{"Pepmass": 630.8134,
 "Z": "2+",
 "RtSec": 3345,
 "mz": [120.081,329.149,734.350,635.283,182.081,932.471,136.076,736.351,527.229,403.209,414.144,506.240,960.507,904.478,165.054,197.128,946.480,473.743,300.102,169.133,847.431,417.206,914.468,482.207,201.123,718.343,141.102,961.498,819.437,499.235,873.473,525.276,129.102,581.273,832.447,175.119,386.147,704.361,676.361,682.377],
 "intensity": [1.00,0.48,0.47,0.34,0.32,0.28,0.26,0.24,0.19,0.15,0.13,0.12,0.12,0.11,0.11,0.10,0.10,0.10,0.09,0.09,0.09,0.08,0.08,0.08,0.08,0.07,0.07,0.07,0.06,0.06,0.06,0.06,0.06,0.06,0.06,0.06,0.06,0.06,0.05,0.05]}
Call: LDKESYPVFY [medium]
Observed mass: 1259.612 Da
Assigned peaks: {"y1": 182.081, "y2": 329.149, "y4": 525.276, "b6": 736.351, "b7(2+)": 417.206, "b8": 932.471, "b6-H2O": 718.343, "b8-H2O": 914.468, "a2": 201.123, "a8": 904.478, "PV-CO internal": 169.133, "PV internal": 197.128, "immonium F": 120.081, "immonium Y": 136.076}

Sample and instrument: Sample: Mus musculus. The sample: material: primary myoblasts; genotype: floxed control (Tnf flox); time: 2 days differentiation; extract: cytoplasmic protein fraction. enzyme=trypsin. How were the spectra acquired? On Orbitrap Exploris 480, using HCD.